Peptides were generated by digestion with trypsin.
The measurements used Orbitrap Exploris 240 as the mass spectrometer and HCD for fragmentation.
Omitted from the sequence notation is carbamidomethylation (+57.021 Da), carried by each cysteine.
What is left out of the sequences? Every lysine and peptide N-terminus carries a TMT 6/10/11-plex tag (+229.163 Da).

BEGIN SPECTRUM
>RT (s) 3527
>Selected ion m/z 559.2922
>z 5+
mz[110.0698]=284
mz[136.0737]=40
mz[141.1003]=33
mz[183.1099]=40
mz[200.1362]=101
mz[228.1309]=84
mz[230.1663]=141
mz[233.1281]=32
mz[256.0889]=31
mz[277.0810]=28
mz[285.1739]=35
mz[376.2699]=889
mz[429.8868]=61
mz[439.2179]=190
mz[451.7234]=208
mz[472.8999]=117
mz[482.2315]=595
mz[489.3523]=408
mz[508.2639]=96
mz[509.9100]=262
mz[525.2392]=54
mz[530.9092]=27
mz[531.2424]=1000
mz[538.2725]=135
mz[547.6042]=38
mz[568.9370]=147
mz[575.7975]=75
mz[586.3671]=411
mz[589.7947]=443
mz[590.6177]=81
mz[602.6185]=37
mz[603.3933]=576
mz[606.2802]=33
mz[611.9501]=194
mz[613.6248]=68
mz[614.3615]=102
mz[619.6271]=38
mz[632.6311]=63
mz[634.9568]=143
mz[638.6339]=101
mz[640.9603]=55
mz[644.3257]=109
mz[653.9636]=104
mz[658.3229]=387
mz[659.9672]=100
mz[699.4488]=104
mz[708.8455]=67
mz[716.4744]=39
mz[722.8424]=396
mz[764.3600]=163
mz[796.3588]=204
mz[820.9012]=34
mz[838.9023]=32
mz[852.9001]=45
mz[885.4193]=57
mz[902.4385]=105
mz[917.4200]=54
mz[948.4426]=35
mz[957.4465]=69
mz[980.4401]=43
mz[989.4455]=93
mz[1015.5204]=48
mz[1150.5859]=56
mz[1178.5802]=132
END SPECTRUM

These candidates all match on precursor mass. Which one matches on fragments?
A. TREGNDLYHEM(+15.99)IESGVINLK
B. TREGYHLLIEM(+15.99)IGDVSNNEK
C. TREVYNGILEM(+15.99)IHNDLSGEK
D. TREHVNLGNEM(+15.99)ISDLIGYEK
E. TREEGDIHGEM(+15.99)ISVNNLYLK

The answer is A. Ion types: b and y; matched: 23 for A, 1 for B, 1 for C, 1 for D and 4 for E.

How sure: 99%
Fragment matches: 110.0698 [Imm-H], 136.0737 [Imm-Y], 200.1362 [int IN-CO], 228.1309 [int IN], 230.1663 [whole tag], 277.0810 [int EM(+15.99)], 376.2699 [y1], 439.2179 [b9 3+], 451.7234 [b6 2+], 482.2315 [b10 3+], 489.3523 [y2], 508.2639 [b7 2+], 531.2424 [b11 3+], 568.9370 [b12 3+], 586.3671 [y3-NH3], 589.7947 [b8 2+], 603.3933 [y3], 611.9501 [b13 3+], 640.9603 [b14 3+], 658.3229 [b9 2+], 659.9672 [b15 3+], 699.4488 [y4-NH3], 716.4744 [y4], 722.8424 [b10 2+], 796.3588 [b11 2+], 852.9001 [b12 2+], 885.4193 [b6-NH3], 902.4385 [b6], 917.4200 [b13 2+], 980.4401 [b15-H2O 2+], 989.4455 [b15 2+], 1015.5204 [b7], 1150.5859 [a8], 1178.5802 [b8]